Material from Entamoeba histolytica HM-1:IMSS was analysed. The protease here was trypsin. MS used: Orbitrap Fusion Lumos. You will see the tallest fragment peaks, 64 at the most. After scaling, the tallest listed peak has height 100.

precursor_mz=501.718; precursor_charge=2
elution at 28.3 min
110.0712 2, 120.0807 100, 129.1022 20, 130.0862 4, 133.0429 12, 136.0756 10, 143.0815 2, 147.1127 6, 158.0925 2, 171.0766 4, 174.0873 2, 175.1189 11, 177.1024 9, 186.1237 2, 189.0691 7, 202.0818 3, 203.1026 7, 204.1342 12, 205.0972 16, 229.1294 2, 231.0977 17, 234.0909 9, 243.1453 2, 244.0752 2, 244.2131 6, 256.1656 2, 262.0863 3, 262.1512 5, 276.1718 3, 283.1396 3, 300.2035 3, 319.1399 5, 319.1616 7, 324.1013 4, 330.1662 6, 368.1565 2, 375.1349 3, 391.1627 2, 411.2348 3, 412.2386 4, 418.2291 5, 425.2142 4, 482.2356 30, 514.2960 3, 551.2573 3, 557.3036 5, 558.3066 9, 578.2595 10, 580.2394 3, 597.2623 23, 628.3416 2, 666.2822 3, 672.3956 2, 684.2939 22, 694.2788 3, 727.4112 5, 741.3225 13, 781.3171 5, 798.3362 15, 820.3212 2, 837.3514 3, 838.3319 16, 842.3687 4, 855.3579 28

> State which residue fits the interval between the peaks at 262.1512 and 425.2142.
Gap 163.0630: tyrosine (Y), residue mass 163.0633.

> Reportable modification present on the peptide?
Yes, this peptide has deamidation on N5.

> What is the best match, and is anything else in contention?
FGNSN[+0.9840]GYSR 99%

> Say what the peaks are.
175.1189 -> y1, 262.1512 -> y2, 425.2142 -> y3, 482.2356 -> y4, 597.2623 -> y5, 684.2939 -> y6, 798.3362 -> y7, 855.3579 -> y8, 205.0972 -> b2, 319.1399 -> b3, 158.0925 -> y1-NH3, 580.2394 -> y5-NH3, 666.2822 -> y6-H2O, 781.3171 -> y7-NH3, 391.1627 -> y7-NH3^2, 837.3514 -> y8-H2O, 838.3319 -> y8-NH3, 177.1024 -> a2, 174.0873 -> int(NS-CO), 202.0818 -> int(NS), 120.0807 -> imm F, 136.0756 -> imm Y

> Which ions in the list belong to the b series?
b2 and b3.

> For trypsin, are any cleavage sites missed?
No, none.

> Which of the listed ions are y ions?
y1, y2, y3, y4, y5, y6, y7 and y8.

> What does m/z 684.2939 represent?
The peak at m/z 684.2939 is assigned to y6, which represents the last 6 residues (SNGYSR), charge 1+.